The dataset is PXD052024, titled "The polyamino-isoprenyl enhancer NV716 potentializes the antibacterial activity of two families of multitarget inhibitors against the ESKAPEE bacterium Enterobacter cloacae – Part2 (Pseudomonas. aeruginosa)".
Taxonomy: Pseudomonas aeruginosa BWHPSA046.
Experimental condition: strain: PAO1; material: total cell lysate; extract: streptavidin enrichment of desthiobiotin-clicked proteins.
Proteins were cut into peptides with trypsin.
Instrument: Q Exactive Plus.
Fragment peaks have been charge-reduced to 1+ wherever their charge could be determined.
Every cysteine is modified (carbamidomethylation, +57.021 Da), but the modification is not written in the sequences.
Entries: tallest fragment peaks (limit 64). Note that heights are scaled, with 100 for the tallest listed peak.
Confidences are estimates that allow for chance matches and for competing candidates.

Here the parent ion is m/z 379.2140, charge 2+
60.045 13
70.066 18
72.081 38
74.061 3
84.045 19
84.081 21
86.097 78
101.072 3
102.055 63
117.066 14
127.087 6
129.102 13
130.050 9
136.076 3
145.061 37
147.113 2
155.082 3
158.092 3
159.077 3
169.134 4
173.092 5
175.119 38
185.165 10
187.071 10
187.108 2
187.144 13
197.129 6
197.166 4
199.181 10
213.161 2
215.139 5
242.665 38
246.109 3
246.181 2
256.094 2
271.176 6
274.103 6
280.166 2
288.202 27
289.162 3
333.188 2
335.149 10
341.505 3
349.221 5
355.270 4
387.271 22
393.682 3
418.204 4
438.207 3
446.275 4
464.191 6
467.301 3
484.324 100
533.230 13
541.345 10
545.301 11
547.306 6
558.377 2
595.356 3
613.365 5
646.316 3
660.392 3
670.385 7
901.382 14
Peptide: SGEPVIR (99%)
Modified residues: none; Chemical formula: C32H56N10O11; Cleavages seen: 6 of 6; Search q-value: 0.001; Neutral mass: 756.413 Da; Residues whose order the peaks leave open: none
Explained peaks: 484.324 y(4); 86.097 imm. L/I; 102.055 imm. E; 242.665 y(4)(2+); 175.119 y(1); 72.081 imm. V; 145.061 b(2); 288.202 y(2); 387.271 y(3); 84.045 imm. E-18; 70.066 imm. P; 117.066 a(2); 60.045 a(1); 187.071 internal GE; 185.165 internal VI-28; 670.385 y(6); 274.103 b(3); 271.176 y(2)-17; 197.129 internal PV; 613.365 y(5); 169.134 internal PV-28; 159.077 internal GE-28; 595.356 y(5)-18; 158.092 y(1)-17; 246.109 a(3); 467.301 y(4)-17; 256.094 b(3)-18; 213.161 internal VI